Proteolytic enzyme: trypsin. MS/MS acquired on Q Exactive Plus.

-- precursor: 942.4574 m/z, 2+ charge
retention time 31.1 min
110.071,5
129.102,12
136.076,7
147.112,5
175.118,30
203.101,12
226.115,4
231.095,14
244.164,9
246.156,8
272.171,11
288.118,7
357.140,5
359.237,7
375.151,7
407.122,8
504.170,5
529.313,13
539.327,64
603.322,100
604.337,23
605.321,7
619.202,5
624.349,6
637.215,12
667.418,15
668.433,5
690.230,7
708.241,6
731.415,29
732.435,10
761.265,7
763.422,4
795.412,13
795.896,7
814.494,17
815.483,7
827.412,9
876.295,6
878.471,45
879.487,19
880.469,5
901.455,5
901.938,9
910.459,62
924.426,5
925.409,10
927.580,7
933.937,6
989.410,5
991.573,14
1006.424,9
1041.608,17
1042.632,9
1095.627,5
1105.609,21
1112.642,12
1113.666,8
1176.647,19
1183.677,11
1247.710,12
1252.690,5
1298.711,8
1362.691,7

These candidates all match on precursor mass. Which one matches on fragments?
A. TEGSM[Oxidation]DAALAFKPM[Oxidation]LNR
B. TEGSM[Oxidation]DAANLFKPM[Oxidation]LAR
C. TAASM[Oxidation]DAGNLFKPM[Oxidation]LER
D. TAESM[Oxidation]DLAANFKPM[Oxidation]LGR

B, sequence TEGSM[Oxidation]DAANLFKPM[Oxidation]LAR.

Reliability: high
Identified fragments:
175.12	y1
203.10	a2
231.10	b2
246.16	y2
288.12	b3
357.14	b4-H2O
359.24	y3
375.15	b4
407.12	int(GSM[Oxidation]D)
504.17	b5-H2O
539.33	y5-CH4SO
603.32	y5
619.20	b6-H2O
624.35	y11 2+
637.22	b6
690.23	b7-H2O
708.24	b7
731.42	y6
761.27	b8-H2O
795.41	y15-CH4SO 2+
814.49	y7-CH4SO
827.41	y15 2+
876.30	b9-NH3
927.58	y8-CH4SO
933.94	p-NH3 2+
991.57	y8
1006.42	b10
1105.61	y9
1176.65	y10
1247.71	y11
1298.71	y12-CH4SO